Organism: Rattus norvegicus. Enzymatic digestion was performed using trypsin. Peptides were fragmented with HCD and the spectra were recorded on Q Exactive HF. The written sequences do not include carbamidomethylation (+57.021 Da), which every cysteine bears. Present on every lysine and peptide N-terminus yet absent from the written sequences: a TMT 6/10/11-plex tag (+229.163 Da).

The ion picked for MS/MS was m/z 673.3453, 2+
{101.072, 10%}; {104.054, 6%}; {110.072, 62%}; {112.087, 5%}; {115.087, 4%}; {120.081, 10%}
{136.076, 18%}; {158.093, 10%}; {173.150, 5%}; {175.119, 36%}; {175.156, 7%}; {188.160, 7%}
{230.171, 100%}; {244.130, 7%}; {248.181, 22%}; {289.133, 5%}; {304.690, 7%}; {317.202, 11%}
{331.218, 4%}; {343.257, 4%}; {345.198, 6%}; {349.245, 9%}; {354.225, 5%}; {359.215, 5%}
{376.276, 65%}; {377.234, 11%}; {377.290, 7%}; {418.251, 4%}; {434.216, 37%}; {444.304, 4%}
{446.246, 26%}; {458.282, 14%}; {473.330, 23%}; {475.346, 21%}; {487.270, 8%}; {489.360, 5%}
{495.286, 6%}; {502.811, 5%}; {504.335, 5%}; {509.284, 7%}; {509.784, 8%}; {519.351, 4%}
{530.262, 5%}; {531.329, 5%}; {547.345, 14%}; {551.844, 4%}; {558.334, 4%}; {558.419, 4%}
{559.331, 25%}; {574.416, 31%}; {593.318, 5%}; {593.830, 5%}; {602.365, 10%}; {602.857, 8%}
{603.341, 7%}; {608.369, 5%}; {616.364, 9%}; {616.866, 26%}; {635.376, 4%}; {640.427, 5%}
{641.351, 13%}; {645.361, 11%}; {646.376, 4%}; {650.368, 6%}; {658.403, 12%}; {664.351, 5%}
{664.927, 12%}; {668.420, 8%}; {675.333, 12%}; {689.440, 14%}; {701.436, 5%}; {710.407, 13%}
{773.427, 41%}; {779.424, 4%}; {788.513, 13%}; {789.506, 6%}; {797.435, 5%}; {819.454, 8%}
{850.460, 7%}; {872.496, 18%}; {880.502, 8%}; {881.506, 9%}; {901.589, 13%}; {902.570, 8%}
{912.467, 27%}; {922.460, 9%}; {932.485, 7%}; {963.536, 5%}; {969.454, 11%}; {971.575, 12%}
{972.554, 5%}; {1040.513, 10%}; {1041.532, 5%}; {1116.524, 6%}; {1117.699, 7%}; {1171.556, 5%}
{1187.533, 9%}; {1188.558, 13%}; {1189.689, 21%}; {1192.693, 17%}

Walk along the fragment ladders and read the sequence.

Given a precursor m/z of 673.3453 and a charge of 2+, the neutral mass equals 1344.676 Da.

With water plus a proton (19.018) as the starting point, the y ladder from the C-terminus reads:
y1 175.119: +156.101 = R
y3 434.216: +259.097 = a gap that may be C(+57.02) + V, or M + Q (this step gives no order)
y? 969.454: +535.238 = residues left unassigned
Last y -> MH+ (whole peptide): 376.23 = F with the terminal +229.16

We read the b series from the N-terminus, starting from a proton (1.007):
b1 377.234: +376.227 = F with the terminal +229.16
b3 547.345: +170.111 = a gap that may be A + V, or G + L/I (this step gives no order)
b4 710.407: +163.062 = Y
b5 797.435: +87.028 = S
b6 912.467: +115.032 = D
b7 1040.513: +128.046 = Q
b8 1171.556: +131.043 = M
Remaining mass between the last b ion and MH+ - H2O: 156.12 = R

Sequence with mass gaps: F[gap 170.111]YSDQMR.

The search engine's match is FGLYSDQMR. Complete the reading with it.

GL accounts for the 170.111 gap (calc. 170.106).
Its calculated mass is 1344.670 Da, and the precursor gives 1344.676.

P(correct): 99%
Marked peaks: 101.072 = Imm-Q | 104.054 = Imm-M | 112.087 = Imm-R-NH3 | 120.081 = Imm-F | 136.076 = Imm-Y | 158.093 = y1-NH3 | 175.119 = y1 | 230.171 = whole tag | 289.133 = y2-NH3 | 349.245 = a1 | 377.234 = b1 | 434.216 = y3 | 519.351 = a3 | 547.345 = b3 | 710.407 = b4 | 779.424 = b5-H2O | 797.435 = b5 | 912.467 = b6 | 969.454 = y8 | 1040.513 = b7 | 1171.556 = b8
Likely interfering peptide: SEIVDVVK, charge 2, m/z 673.92; its peaks: 376.276 = y1 | 446.246 = b2 | 475.346 = y2 | 559.331 = b3 | 689.440 = y4 | 773.427 = b5 | 872.496 = b6 | 901.589 = y6